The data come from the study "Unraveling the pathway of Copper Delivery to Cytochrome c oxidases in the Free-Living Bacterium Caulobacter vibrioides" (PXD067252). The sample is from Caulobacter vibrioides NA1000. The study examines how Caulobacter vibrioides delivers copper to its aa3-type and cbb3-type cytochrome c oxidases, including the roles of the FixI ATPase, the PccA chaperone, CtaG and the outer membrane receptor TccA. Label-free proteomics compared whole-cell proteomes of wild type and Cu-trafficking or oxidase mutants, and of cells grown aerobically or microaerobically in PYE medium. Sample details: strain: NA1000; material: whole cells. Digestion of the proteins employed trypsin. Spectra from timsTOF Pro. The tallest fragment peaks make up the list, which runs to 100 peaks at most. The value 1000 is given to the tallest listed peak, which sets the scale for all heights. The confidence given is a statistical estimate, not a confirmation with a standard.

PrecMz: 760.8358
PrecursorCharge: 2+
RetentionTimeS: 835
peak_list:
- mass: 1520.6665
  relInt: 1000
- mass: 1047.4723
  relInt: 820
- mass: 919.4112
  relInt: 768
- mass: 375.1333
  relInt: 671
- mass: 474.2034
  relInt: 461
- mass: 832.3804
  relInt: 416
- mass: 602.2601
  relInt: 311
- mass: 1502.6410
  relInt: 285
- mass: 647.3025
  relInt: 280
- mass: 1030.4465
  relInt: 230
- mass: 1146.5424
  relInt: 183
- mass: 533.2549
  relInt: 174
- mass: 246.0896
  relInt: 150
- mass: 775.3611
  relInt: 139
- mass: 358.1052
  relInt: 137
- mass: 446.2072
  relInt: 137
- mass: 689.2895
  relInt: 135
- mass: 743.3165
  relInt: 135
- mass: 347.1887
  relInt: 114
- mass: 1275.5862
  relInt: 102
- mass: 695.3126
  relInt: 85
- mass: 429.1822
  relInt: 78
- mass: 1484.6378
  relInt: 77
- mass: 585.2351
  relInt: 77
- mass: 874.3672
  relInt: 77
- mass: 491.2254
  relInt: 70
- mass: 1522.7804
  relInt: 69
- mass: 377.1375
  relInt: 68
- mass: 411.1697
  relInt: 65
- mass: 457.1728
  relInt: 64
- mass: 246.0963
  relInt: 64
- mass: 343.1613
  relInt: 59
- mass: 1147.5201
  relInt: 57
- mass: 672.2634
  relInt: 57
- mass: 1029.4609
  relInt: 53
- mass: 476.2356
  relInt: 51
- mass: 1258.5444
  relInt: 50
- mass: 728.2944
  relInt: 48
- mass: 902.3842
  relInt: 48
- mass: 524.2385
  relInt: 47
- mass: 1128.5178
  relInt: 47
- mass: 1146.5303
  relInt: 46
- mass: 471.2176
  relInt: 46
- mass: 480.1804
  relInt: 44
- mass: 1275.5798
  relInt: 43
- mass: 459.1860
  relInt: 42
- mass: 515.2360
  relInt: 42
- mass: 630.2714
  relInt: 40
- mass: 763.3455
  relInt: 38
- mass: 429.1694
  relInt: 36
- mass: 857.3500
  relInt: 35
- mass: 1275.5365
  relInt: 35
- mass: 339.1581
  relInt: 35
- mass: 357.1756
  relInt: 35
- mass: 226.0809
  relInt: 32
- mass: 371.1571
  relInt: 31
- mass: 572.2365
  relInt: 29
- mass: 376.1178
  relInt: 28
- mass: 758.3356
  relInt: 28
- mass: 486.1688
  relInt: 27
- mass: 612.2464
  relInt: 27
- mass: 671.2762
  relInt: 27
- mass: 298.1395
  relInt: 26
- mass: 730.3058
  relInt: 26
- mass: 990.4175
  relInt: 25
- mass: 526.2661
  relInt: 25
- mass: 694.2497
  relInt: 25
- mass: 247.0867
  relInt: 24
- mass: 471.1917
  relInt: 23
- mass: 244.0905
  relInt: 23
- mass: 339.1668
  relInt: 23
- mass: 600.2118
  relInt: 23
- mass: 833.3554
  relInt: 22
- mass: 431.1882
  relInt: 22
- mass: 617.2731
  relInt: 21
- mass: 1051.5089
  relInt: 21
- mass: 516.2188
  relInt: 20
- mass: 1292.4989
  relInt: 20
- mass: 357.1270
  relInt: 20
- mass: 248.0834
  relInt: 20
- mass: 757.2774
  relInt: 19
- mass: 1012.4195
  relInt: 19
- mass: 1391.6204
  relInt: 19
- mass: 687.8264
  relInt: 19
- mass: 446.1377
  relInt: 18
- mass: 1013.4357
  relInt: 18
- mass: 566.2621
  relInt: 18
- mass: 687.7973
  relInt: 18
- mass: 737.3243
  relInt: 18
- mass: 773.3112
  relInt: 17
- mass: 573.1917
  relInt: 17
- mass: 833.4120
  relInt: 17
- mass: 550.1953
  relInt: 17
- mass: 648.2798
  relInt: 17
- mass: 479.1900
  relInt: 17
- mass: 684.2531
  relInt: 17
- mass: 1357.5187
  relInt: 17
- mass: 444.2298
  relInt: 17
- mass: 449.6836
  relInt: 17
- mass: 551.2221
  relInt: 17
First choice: MNEVQSGQNGEEAK - 0.99
Modified residues: none; Chemical formula: C59H97N19O26S; Monoisotopic mass: 1519.6573 Da; Precursor error: -0.2 ppm; Share of listed intensity explained: 77%; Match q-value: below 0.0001; Organism: Caulobacter vibrioides
Peak assignments: 226.0809: internal NE-H2O, 244.0905: internal NE, 246.0896: b2, 339.1668: internal EVQ-H2O, 343.1613: internal NEV, 347.1887: y3, 357.1270: b3-H2O, 357.1756: internal EVQ, 358.1052: b3-NH3, 375.1333: b3, 429.1694: internal QNGE, 446.2072: a4, 457.1728: b4-NH3, 471.2176: internal NEVQ, 474.2034: b4, 476.2356: y4, 515.2360: y5-H2O, 524.2385: y10++, 533.2549: y5, 585.2351: b5-NH3, 602.2601: b5, 630.2714: y6-NH3, 647.3025: y6, 671.2762: b6-H2O, 672.2634: b6-NH3, 689.2895: b6, 695.3126: y13++, 728.2944: b7-H2O, 758.3356: y7-NH3, 775.3611: y7, 832.3804: y8, 857.3500: b8-NH3, 874.3672: b8, 902.3842: y9-NH3, 919.4112: y9, 1029.4609: y10-H2O, 1030.4465: y10-NH3, 1047.4723: y10, 1128.5178: y11-H2O, 1146.5424: y11, 1258.5444: y12-NH3, 1275.5798: y12, 1357.5187: b13-NH3, 1520.6665: p